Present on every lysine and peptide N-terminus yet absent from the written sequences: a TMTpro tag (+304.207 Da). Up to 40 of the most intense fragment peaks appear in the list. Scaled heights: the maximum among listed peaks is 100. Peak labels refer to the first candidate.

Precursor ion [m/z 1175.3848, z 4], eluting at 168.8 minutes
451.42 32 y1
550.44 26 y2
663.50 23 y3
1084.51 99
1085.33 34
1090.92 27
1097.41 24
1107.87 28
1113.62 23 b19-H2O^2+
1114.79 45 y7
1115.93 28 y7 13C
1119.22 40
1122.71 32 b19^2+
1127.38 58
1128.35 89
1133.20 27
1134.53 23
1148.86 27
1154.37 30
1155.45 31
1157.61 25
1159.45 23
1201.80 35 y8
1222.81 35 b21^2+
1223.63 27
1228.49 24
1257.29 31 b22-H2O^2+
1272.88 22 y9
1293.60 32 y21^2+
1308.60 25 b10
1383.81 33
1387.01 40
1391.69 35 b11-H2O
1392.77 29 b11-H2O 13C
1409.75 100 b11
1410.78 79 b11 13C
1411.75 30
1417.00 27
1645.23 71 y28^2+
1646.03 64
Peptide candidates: {"SLLSTGDENSTPGDTFGEMVTSPLTQLTLQASPLQILVK selected as M+1": "favoured, 80%", "something unlisted": "outside chance, 20%"}
Measured neutral mass: 4697.510 Da (M+1 peak)

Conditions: Species of origin: Homo sapiens. The sample was digested using trypsin. Which instrument and fragmentation? Orbitrap Fusion Lumos and CID. Fragments were measured at unit resolution, so match them within 0.5 m/z.